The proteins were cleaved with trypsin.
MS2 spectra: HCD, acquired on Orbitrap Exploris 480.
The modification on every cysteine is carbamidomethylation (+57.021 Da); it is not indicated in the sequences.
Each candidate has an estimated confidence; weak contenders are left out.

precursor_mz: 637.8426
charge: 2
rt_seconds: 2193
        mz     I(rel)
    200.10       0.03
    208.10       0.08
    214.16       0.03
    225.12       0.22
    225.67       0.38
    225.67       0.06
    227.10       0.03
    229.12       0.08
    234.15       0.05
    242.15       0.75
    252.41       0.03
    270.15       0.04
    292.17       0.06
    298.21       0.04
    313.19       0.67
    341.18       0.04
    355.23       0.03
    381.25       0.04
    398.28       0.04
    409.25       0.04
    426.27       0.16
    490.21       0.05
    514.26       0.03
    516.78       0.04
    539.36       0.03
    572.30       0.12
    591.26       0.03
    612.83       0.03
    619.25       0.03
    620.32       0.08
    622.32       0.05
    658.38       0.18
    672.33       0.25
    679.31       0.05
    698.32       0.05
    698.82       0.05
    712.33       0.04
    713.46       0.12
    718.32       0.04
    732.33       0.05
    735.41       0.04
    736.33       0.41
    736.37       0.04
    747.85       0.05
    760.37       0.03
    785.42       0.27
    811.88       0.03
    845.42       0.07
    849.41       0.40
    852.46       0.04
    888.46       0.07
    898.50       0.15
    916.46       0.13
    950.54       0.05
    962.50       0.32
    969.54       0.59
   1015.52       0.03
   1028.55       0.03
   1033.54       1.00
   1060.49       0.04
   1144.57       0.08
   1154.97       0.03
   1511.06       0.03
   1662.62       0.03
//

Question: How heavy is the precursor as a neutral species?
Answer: Evaluating 2 × (m/z − 1.00728) gives 1273.671 Da.

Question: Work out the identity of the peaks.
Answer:
- y5, 679.31
- y6 +G, 736.33
- y7 +L, 849.41
- y8 +L, 962.50
- y9 +A, 1033.54
- b2 +LQ, 242.15
- b3 +A, 313.19
- b4 +L, 426.27
- b5 +L, 539.36
- b9, 1028.55
- y2-18, 229.12
- y6-64, 672.33
- y6-18, 718.32
- y7-64, 785.42
- y8-64, 898.50
- y9-64, 969.54
- y9-18, 1015.52
- y10-17, 1144.57
- y10-18(2+), 572.30
- b2-17, 225.12
- b4-17, 409.25
- a2, 214.16
- a4, 398.28
- int(QA), 200.10
- int(ALL), 298.21
- int(ALLG), 355.23
- int(GRM[Oxidation]E), 490.21

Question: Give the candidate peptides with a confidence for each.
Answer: LQALLGRM[Oxidation]EEV (prob. 99%)

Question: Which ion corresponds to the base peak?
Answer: The peak at m/z 1033.54 is assigned to y9, which represents the last 9 residues (ALLGRMEEV), charge 1+.

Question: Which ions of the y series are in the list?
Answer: y5, y6, y7, y8 and y9.